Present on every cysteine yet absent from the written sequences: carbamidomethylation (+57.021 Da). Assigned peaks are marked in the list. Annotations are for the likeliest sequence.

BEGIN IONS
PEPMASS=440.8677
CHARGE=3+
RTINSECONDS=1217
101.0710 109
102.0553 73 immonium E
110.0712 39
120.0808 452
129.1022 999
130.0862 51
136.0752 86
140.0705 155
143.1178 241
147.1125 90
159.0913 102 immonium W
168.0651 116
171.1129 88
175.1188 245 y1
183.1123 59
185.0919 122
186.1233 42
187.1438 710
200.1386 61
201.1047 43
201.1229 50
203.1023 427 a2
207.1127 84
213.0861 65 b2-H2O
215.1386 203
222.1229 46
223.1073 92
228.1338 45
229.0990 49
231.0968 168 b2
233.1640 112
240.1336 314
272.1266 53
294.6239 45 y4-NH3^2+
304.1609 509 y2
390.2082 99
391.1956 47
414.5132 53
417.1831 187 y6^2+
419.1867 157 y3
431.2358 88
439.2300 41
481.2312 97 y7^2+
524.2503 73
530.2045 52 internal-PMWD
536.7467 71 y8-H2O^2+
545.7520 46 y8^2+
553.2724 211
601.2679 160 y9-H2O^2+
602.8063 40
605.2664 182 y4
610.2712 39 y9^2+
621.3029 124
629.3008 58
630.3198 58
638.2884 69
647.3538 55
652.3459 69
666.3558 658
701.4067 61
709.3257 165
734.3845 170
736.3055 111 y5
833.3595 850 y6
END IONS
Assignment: TEEKPMWDER
Match probability: 99%
Chemical formula: C56H85N15O20S
Monoisotopic mass: 1319.5816 Da
Error: -0.2 ppm
Explained intensity: 35%
Cleavages seen: 9 of 9
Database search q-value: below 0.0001
Source protein: AAA+ ATPase domain-containing protein (NEZAVI_LOCUS3951, A0A9P0E7W7)
Position in protein: 6-15
Species: Nezara viridula
Neutral mass: 1319.581 Da

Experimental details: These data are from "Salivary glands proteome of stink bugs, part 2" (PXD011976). Source species: Nezara viridula. Sample conditions: material: salivary glands; sex and stage: mature female; extract: soluble protein extract, trypsin digest. Enzyme used for proteolysis: trypsin. Measured on Q Exactive Plus.